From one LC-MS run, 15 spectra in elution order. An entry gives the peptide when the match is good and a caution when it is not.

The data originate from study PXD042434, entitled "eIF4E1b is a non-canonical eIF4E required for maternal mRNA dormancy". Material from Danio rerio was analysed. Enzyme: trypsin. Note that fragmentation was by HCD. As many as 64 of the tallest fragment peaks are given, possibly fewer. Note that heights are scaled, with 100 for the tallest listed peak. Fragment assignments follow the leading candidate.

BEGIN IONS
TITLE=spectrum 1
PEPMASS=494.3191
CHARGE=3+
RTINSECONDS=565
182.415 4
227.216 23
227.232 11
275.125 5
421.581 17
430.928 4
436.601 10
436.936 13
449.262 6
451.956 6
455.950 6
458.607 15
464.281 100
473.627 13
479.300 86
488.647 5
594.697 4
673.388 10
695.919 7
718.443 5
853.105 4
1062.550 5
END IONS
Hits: unidentified

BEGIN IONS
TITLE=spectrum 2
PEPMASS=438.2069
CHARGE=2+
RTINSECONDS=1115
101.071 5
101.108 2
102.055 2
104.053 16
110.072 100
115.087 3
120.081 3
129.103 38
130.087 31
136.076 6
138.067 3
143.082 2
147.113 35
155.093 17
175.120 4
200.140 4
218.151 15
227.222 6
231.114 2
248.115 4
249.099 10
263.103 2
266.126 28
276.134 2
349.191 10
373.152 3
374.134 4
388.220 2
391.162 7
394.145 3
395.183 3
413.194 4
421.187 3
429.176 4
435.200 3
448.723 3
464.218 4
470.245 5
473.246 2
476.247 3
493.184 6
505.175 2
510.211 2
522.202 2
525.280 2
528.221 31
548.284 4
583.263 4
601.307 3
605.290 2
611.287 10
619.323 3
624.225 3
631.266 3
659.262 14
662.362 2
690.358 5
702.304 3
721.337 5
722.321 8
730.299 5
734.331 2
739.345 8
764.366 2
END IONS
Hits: unassigned

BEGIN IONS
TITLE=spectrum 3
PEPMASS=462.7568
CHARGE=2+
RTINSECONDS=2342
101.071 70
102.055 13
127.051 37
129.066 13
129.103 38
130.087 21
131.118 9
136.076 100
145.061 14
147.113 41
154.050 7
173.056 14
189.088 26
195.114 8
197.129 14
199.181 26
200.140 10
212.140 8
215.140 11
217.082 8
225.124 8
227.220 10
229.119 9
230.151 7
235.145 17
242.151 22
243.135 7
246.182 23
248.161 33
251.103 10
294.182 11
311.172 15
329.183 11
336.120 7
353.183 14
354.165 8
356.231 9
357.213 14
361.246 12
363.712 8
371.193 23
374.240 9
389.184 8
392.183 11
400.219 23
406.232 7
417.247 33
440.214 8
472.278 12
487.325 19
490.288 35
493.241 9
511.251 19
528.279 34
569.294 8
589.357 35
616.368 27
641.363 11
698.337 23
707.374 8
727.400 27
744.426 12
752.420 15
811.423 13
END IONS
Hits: unknown
Several fragments fit a peptide of similar m/z: KAEAQLQELQVK, charge 3, m/z 462.27; its peaks: 147.113 = y1; 200.140 = b2; 246.182 = y2; 329.183 = b3; 374.240 = y3; 400.219 = b4; 487.325 = y4; 528.279 = b5; 616.368 = y5; 641.363 = b6; 744.426 = y6

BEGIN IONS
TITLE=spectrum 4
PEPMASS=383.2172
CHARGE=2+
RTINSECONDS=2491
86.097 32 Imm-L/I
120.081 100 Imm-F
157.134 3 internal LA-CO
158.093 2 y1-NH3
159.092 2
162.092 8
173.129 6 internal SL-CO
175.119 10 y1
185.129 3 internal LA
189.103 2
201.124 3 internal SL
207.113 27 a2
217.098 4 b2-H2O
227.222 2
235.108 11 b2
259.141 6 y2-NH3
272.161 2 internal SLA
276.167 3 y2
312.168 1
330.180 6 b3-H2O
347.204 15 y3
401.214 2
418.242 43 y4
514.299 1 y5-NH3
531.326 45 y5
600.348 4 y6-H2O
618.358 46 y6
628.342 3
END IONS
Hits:
- FSLAATR | 0.95
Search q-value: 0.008

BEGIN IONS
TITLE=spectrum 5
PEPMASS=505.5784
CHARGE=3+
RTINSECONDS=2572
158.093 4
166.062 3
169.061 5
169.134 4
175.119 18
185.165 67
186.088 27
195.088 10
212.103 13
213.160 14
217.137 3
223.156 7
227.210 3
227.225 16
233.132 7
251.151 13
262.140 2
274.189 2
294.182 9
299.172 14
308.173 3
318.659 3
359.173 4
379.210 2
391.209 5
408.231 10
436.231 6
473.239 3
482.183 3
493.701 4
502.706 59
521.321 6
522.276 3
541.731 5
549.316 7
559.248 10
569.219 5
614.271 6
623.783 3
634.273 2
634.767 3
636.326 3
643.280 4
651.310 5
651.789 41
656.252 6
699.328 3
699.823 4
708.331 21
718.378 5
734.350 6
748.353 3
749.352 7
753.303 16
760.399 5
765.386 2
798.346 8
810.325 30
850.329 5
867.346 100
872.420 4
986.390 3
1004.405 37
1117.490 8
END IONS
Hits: not identified

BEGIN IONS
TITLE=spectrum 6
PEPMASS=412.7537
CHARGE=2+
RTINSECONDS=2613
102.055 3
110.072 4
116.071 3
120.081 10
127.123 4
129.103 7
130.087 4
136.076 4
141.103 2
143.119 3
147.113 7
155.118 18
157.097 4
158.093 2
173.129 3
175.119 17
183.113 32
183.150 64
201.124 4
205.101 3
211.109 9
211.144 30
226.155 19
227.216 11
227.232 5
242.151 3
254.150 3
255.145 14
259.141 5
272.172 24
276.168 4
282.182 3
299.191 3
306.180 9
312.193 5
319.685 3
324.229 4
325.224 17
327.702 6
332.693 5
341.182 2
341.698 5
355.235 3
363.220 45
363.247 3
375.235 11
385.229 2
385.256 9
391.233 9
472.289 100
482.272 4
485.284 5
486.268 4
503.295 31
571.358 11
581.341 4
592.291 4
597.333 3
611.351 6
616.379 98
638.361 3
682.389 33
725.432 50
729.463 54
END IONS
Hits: not identified

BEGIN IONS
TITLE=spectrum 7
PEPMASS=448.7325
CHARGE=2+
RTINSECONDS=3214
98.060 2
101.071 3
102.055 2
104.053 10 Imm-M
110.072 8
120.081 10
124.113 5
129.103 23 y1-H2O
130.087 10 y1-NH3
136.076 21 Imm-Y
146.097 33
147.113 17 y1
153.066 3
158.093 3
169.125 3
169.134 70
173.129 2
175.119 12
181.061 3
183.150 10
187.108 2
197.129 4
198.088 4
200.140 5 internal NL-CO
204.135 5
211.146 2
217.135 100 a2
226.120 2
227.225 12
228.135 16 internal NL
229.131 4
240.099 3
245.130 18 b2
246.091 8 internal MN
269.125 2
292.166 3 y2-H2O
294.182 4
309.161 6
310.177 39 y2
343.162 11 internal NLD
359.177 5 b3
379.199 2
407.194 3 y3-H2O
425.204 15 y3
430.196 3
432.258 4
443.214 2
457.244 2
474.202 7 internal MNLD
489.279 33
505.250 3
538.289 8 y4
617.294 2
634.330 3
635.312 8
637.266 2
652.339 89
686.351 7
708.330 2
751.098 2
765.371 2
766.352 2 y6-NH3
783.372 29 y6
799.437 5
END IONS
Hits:
- LMNLDYK | 0.98
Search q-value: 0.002

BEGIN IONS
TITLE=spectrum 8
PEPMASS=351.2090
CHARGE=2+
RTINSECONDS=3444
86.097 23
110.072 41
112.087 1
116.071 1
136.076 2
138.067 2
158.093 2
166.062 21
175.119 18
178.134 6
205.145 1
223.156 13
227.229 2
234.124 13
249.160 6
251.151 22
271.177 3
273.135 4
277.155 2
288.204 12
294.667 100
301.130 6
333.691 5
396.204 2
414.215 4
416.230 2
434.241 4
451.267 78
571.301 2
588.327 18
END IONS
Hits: none found

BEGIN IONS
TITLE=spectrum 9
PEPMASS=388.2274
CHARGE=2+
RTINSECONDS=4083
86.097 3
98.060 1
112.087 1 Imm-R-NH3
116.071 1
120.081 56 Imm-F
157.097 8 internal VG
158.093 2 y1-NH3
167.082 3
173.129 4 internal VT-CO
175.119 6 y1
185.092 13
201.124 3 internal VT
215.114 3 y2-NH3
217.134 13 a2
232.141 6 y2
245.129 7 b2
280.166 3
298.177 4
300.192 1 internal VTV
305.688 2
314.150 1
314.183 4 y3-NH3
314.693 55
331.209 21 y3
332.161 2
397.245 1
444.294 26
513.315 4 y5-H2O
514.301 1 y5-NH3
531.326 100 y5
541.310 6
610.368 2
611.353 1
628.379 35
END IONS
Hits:
- PFVTVGR | 0.45
- MLSLGVR | 0.15

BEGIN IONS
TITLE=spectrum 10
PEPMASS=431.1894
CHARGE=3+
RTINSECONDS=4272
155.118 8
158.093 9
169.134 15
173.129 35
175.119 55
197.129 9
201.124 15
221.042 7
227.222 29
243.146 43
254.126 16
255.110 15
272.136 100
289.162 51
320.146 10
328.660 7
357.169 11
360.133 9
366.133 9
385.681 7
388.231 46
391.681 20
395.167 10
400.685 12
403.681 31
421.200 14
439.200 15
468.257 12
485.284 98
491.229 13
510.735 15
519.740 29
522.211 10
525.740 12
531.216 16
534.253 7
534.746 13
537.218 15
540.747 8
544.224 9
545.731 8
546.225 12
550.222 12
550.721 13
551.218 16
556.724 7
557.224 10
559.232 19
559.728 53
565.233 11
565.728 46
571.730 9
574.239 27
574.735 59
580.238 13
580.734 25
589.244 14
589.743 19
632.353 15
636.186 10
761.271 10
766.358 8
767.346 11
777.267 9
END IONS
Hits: no reliable match

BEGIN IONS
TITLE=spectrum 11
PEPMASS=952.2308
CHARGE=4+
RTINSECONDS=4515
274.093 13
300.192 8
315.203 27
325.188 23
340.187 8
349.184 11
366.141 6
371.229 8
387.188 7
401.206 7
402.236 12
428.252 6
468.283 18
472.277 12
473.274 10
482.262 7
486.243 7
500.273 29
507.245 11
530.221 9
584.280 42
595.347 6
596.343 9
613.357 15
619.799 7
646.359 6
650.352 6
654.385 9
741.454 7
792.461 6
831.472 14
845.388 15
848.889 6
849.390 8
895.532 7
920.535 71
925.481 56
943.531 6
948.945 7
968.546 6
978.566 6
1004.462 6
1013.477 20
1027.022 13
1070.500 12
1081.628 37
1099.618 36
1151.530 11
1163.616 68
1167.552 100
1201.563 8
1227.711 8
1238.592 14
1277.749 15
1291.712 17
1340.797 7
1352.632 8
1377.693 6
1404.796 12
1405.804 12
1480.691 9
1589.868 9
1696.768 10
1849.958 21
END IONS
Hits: no peptide assigned
Several fragments fit a peptide of similar m/z: IETGVLKPGM[Oxidation]VLTFSPAK, charge 2, m/z 952.53; its peaks: 315.203 = y3; 401.206 = b4; 402.236 = y4; 500.273 = b5; 613.357 = b6; 650.352 = y6; 741.454 = b7; 1163.616 = y11; 1291.712 = y12; 1404.796 = y13; 1589.868 = b15

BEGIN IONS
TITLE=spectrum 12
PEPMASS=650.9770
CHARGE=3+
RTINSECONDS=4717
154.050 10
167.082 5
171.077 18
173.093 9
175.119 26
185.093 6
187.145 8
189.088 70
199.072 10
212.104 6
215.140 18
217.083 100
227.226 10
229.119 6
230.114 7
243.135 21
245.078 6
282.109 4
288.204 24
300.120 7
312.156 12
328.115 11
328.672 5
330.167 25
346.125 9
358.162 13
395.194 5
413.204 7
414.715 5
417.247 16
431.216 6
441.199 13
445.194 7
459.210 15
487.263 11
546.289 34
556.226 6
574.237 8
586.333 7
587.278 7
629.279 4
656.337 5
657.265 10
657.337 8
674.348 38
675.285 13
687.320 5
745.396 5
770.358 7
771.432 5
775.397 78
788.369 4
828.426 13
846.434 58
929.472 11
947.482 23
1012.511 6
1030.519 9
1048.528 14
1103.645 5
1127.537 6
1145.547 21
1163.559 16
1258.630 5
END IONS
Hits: no confident match

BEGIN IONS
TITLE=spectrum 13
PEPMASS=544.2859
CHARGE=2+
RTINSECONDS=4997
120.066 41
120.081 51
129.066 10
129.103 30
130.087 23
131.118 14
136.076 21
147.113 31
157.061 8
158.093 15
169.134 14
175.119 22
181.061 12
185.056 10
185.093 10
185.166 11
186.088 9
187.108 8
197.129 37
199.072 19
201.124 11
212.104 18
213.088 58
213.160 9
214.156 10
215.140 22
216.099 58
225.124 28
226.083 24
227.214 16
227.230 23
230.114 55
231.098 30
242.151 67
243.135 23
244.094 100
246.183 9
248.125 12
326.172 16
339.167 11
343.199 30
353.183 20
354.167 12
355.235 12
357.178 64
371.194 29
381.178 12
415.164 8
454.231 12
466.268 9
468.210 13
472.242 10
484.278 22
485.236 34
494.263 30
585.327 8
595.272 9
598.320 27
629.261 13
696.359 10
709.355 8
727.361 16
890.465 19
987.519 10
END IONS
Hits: no peptide assigned

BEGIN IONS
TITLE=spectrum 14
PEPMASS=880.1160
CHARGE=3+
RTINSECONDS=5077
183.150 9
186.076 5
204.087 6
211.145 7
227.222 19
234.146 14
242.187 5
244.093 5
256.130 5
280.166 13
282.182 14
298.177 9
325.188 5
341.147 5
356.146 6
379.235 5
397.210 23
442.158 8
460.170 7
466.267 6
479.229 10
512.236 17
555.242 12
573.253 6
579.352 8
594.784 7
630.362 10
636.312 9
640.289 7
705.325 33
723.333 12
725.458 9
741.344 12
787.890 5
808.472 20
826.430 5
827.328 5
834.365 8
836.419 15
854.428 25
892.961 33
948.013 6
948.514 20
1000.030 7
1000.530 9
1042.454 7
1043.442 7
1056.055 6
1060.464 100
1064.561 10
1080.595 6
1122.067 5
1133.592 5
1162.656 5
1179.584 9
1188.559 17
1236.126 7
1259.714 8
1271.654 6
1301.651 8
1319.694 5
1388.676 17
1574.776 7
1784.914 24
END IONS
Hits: unidentified

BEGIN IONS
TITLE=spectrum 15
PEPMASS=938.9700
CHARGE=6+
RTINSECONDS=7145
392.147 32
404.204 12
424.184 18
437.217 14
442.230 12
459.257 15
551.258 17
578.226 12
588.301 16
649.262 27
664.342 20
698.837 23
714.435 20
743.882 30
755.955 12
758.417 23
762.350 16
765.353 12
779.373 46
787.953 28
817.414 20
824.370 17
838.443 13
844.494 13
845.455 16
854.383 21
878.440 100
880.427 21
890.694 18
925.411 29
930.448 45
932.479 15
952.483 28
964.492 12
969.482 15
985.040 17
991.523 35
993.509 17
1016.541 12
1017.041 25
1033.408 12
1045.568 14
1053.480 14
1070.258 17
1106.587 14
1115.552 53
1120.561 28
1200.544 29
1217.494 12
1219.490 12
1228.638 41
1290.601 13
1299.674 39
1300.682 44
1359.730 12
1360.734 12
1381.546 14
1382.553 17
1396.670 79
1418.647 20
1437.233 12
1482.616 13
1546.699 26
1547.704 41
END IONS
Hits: none found